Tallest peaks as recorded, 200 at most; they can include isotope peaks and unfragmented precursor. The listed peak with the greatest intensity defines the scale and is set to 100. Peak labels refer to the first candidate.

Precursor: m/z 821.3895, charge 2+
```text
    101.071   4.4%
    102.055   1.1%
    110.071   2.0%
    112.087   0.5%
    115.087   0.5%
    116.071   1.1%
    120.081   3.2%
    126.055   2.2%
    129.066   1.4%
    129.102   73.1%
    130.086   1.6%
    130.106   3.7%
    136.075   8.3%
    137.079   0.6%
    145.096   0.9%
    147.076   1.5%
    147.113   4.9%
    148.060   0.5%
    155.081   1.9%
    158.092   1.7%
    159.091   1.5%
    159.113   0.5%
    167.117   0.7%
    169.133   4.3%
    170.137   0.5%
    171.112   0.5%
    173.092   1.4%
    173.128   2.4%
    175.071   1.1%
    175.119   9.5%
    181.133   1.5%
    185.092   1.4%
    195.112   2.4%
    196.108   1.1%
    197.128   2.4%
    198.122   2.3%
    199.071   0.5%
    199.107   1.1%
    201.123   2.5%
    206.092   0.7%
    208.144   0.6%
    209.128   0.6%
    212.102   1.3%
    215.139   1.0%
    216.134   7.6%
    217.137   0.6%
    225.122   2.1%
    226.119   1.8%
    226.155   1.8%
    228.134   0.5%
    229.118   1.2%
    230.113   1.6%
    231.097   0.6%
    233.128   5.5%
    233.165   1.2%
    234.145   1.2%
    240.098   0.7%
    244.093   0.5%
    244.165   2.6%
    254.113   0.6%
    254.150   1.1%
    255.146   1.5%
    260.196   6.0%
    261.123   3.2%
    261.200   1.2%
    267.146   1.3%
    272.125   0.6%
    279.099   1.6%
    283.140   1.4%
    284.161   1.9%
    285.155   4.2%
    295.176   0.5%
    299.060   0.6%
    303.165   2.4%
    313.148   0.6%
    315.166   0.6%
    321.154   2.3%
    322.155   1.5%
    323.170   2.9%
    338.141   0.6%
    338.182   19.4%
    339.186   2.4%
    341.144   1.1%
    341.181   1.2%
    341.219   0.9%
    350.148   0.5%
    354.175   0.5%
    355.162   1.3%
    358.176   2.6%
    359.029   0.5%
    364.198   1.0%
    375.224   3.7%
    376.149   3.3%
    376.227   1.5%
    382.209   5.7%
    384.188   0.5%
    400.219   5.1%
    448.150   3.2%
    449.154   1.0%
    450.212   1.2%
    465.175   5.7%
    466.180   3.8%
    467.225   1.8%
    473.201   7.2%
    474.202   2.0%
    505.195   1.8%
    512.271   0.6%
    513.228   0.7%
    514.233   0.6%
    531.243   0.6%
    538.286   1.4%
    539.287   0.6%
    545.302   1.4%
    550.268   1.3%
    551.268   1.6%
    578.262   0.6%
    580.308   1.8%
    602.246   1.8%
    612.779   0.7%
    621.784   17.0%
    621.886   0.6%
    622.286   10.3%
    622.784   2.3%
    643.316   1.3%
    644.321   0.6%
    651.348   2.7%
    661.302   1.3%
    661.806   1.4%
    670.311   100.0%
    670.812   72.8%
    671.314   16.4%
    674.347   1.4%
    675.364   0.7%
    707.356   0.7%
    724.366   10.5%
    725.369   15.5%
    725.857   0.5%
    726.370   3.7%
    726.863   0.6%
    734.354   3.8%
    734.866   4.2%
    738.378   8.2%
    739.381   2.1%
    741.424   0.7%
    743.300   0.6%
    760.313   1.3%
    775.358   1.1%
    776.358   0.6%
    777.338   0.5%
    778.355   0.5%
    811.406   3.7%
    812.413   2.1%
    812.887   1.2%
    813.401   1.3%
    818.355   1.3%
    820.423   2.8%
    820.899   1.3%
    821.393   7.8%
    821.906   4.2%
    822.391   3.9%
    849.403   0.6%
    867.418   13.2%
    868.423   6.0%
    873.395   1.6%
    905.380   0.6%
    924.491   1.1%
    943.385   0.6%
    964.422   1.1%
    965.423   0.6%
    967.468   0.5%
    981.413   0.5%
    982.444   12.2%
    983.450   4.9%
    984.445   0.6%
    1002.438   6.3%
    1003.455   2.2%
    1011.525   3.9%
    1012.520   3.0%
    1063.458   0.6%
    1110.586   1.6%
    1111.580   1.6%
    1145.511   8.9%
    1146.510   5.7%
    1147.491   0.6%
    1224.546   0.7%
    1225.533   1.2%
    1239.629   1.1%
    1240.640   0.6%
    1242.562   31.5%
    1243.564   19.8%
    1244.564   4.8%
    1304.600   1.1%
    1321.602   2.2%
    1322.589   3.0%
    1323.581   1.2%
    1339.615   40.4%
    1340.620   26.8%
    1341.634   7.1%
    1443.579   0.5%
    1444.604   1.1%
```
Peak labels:
175.12 → y1 +R
338.18 → y2 +Y
467.23 → y3 +E
580.31 → y4 +L
651.35 → y5 +A
738.38 → y6 +S
867.42 → y7 +E
982.44 → y8 +D
1145.51 → y9 +Y
1242.56 → y10 +P
621.78 → y10^2+
1339.62 → y11 +P
670.31 → y11^2+
734.35 → y12^2+ +K
175.07 → b2 +SS
303.17 → b3 +K
400.22 → b4 +P
775.36 → b7 +PYD
1304.60 → b12
158.09 → y1-NH3
321.15 → y2-NH3
849.40 → y7-H2O
1224.55 → y10-H2O
1225.53 → y10-NH3
612.78 → y10-H2O^2+
1321.60 → y11-H2O
1322.59 → y11-NH3
661.30 → y11-H2O^2+
285.16 → b3-H2O
382.21 → b4-H2O
147.08 → a2
821.39 → precursor^2+
167.12 → internal PP-CO
195.11 → internal PP
198.12 → internal SK-H2O
216.13 → internal SK
226.16 → internal KP
233.13 → internal PY-CO
261.12 → internal PY
279.10 → internal YD
358.18 → internal PPY
376.15 → internal PYD
473.20 → internal PPYD
505.20 → internal PYDE
602.25 → internal PPYDE
102.06 → Imm-E
112.09 → Imm-R-NH3
136.08 → Imm-Y
137.08 → Imm-Y M+1
217.14 → internal SK M+1
339.19 → y2 M+1
474.20 → internal PPYD M+1
622.29 → y10^2+ M+1
622.78 → y10^2+ M+2
661.81 → y11-H2O^2+ M+1
670.81 → y11^2+ M+1
671.31 → y11^2+ M+2
739.38 → y6 M+1
776.36 → b7 M+1
868.42 → y7 M+1
983.45 → y8 M+1
984.45 → y8 M+2
1146.51 → y9 M+1
1243.56 → y10 M+1
1244.56 → y10 M+2
1323.58 → y11-NH3 M+1
1340.62 → y11 M+1
1341.63 → y11 M+2
Putative IDs:
1. SSKPPYDESALEYR: 99%
Modified residues: none | Theoretical neutral mass: 1640.7682 Da | Mass error: -2.3 ppm | Cleavages seen: 12 of 13 | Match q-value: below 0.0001 | Source protein: RNA-binding protein spenito (nito, Q7KMJ6) | Protein's organism: Drosophila melanogaster | Observed mass: 1640.764 Da | Order not fixed by the main ion series: none

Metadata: Derived from Drosophila melanogaster. Digested with trypsin. Fragmentation: HCD; instrument: Q Exactive.